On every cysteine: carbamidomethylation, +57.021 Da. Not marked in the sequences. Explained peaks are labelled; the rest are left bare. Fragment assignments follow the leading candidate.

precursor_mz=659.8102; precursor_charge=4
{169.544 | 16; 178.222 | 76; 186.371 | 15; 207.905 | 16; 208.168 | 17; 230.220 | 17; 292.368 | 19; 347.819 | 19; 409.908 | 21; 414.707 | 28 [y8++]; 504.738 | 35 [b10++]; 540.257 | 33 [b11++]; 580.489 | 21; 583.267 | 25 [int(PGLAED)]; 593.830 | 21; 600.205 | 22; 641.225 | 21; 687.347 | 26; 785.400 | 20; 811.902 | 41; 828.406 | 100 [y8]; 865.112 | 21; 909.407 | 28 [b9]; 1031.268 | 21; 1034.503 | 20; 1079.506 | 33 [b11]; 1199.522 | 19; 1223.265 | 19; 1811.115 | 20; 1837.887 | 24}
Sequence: HAKGEEGAEVAPGLAEDM[Oxidation]PEVSPDGK 60%

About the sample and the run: Sample organism: Mycolicibacterium smegmatis. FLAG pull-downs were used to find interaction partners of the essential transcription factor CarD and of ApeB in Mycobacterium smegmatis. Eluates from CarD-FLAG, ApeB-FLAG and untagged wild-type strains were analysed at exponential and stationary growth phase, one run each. Recorded for this sample: material: cells; genotype: wild type (untagged); time: stationary phase (24 h); medium: Middlebrook 7H9 with 0.2% glycerol and 0.05% Tween 80; extract: anti-FLAG immunoprecipitation eluate. Peptides were produced with trypsin as the protease. The measurements used Orbitrap Fusion Lumos as the mass spectrometer and HCD for fragmentation.